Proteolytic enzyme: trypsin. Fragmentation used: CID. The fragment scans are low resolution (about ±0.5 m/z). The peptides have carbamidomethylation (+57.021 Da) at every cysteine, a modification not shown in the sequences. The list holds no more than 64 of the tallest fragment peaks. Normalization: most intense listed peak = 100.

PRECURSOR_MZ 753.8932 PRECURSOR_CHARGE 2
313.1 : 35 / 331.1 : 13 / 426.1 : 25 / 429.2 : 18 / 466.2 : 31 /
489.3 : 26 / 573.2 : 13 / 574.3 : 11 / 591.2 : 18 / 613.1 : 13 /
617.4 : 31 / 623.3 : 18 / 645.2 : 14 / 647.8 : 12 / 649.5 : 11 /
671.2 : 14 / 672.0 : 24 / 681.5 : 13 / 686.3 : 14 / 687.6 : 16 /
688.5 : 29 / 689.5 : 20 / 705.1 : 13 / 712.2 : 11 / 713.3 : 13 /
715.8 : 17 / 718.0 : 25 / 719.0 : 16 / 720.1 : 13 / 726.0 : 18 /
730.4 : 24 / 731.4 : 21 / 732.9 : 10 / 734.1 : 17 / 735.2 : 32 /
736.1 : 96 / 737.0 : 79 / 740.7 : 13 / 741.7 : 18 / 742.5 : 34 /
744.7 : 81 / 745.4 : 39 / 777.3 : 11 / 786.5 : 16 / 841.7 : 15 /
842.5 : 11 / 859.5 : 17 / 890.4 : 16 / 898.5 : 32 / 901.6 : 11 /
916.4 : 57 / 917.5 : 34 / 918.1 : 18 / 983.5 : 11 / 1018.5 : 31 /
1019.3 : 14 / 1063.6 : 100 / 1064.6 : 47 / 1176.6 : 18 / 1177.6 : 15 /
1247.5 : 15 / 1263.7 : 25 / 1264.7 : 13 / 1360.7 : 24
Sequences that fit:
1. NESIFGELQTQLK, probability 0.99
Modified residues: none
Formula: C66H107N17O23
Calculated monoisotopic mass: 1505.7726 Da
Matched intensity: 45%
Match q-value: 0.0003
Precursor neutral mass: 1505.772 Da
Order not shown by the fragments: N1-E2, T10-Q11
Matched peaks: 313.1 [b3-H2O+]; 331.1 [b3+]; 426.1 [b4-H2O+]; 489.3 [y4+]; 573.2 [b5-H2O+]; 591.2 [b5+]; 617.4 [y5+]; 730.4 [y6+]; 744.7 [parent-H2O++]; 777.3 [b7+]; 859.5 [y7+]; 890.4 [b8+]; 916.4 [y8+]; 917.5 [y8+ isotope]; 1018.5 [b9+]; 1019.3 [b9+ isotope]; 1063.6 [y9+]; 1064.6 [y9+ isotope]; 1176.6 [y10+]; 1177.6 [y10+ isotope]; 1247.5 [b11+]; 1263.7 [y11+]; 1264.7 [y11+ isotope]; 1360.7 [b12+]